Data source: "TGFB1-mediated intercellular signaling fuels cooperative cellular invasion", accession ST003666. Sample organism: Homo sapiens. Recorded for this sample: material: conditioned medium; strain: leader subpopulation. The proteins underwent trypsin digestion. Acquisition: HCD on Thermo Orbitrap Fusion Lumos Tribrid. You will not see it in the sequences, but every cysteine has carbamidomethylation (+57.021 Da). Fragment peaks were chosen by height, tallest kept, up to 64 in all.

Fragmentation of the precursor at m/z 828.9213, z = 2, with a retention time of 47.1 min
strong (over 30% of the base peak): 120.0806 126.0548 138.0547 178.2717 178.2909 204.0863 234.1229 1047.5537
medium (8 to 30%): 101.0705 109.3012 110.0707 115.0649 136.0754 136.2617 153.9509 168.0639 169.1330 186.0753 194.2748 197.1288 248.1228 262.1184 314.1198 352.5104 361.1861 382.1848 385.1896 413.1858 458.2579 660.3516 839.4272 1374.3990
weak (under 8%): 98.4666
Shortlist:
1. NFVQTDLPFHPLTQ, fair
Observed mass: 1655.828 Da
Fragment assignments:
ion	m/z
a2	234.1229
imm F	120.0806
imm H	110.0707
b3	361.1861
b2	262.1184
int PFH	382.1848
y2	248.1228
y4	458.2579
y7	839.4272
imm Q	101.0705